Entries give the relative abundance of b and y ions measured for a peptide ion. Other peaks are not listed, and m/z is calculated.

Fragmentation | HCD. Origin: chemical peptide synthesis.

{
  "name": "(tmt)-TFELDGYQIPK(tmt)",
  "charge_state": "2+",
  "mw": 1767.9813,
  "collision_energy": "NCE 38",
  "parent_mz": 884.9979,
  "mz": [331.22,376.28,473.33,478.29,586.41,607.33,714.47,720.41,835.44,877.53,892.46,934.56,1049.58,1055.52,1183.58,1296.67],
  "relInt": [160,140,999,90,70,220,30,70,210,10,120,50,10,90,120,40],
  "assignment": ["b1","y1","y2","b2","y3","b3","y4","b4","b5","y5","b6","y6","y7","b7","b8","b9"]
}

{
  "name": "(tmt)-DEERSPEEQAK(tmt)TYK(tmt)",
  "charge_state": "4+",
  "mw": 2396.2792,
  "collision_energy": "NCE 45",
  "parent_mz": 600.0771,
  "mz": [345.20,376.28,380.20,423.71,472.24,474.24,499.33,534.84,536.76,539.34,586.64,598.87,599.01,601.28,603.28,640.39,642.02,663.40,665.31,674.68,685.04,700.83,727.92,759.38,776.44,819.96,846.42,943.47,1072.51,1201.55,1329.61,1400.65],
  "relInt": [999,839,789,150,20,819,200,300,180,549,30,260,60,270,509,699,130,350,180,40,120,100,160,60,310,150,30,50,50,50,40,50],
  "assignment": ["b1","y1","b4++","b5++","b6++","b2","y4++","y5++","b7++","y2","b11+++","y6++","y11+++","b8++","b3","y3","y12+++","y7++","b9++","b13+++","y13+++","b10++","y8++","b4","y9++","y10++","b5","b6","b7","b8","b9","b10"]
}

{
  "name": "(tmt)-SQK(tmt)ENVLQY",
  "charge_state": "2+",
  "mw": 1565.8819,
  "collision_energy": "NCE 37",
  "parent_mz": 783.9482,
  "mz": [182.08,310.14,317.20,445.26,466.28,523.31,572.84,629.38,693.41,802.52,931.56,1045.60,1144.67,1257.76],
  "relInt": [30,20,50,50,150,999,559,370,170,20,40,130,50,30],
  "assignment": ["y1","y2","b1","b2","b4++","b5++","b6++","b7++","b8++","b3","b4","b5","b6","b7"]
}

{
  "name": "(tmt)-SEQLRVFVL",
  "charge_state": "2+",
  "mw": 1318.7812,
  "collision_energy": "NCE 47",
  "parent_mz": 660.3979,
  "mz": [132.10,231.17,317.20,422.25,446.24,471.78,545.32,574.30,594.85,633.41,687.39,746.49,843.49,874.55,1003.59],
  "relInt": [40,90,190,430,480,50,50,999,10,80,290,40,10,90,70],
  "assignment": ["y1","y2","b1","b5++","b2","b6++","b7++","b3","b8++","y5","b4","y6","b5","y7","y8"]
}

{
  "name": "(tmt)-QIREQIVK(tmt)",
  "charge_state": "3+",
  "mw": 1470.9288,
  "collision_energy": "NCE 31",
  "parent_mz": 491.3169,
  "mz": [238.18,314.21,358.23,376.28,378.73,442.76,471.31,475.34,499.30,501.32,548.84,557.86,588.43,716.49,845.53],
  "relInt": [32,202,159,999,223,159,202,893,170,85,117,414,287,149,106],
  "assignment": ["y2++","b3++","b1","y1","b4++","b5++","b2","y2","b6++","y6++","b7++","y7++","y3","y4","y5"]
}

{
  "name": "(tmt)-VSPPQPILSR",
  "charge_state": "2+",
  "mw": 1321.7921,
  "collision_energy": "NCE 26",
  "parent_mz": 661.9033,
  "mz": [175.12,262.15,329.24,375.24,416.27,454.27,497.79,585.37,738.43,810.48,907.54,948.57,994.57,1061.66,1148.69],
  "relInt": [170,50,829,30,729,120,20,110,390,120,819,120,999,80,120],
  "assignment": ["y1","y2","b1","y3","b2","y8++","y9++","y5","b5","y7","y8","b7","y9","b8","b9"]
}

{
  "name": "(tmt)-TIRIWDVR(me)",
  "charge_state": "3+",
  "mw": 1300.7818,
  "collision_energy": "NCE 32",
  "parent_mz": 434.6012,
  "mz": [189.13,288.20,300.71,331.22,403.23,444.30,450.29,486.29,507.80,557.33,589.31,702.39],
  "relInt": [140,999,100,60,80,70,20,30,649,10,80,30],
  "assignment": ["y1","y2","b3++","b1","y3","b2","b5++","y7++","b6++","b7++","y4","y5"]
}

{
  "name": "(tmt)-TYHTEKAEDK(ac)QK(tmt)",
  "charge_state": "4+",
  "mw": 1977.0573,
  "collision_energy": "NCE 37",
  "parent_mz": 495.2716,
  "mz": [252.67,337.72,376.28,492.25,495.27,504.33,530.78,595.31,652.82,674.44,737.87,789.47],
  "relInt": [20,30,999,20,180,460,130,120,240,10,50,20],
  "assignment": ["y2++","y3++","y1","b10+++","b6++","y2","b7++","b8++","b9++","y3","b10++","y4"]
}

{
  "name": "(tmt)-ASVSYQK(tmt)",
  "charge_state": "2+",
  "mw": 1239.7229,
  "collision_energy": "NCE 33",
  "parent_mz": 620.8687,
  "mz": [301.21,376.28,388.24,487.31,504.33,574.34,667.40,737.40,754.43,853.50,865.46,940.53],
  "relInt": [909,829,649,759,460,310,410,440,999,460,460,859],
  "assignment": ["b1","y1","b2","b3","y2","b4","y3","b5","y4","y5","b6","y6"]
}

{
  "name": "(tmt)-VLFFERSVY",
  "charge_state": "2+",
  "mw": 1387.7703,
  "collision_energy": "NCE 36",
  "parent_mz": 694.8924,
  "mz": [182.08,281.15,329.24,442.32,474.23,511.31,524.28,554.82,589.39,604.36,653.33,736.46,800.39,865.50,947.46,1021.60,1060.55],
  "relInt": [180,80,969,659,20,749,500,370,999,230,100,629,230,519,430,30,929],
  "assignment": ["y1","y2","b1","b2","y7++","b6++","y4","b7++","b3","b8++","y5","b4","y6","b5","y7","b6","y8"]
}

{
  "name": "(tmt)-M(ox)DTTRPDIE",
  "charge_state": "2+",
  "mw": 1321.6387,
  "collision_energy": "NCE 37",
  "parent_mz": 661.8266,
  "mz": [148.06,261.14,377.21,425.72,473.22,492.23,531.76,588.30,593.28,629.33,694.33,730.37,831.42,946.45],
  "relInt": [90,120,50,130,380,130,639,80,90,839,50,619,999,529],
  "assignment": ["y1","y2","b1","b5++","y4","b2","b7++","b8++","b3","y5","b4","y6","y7","y8"]
}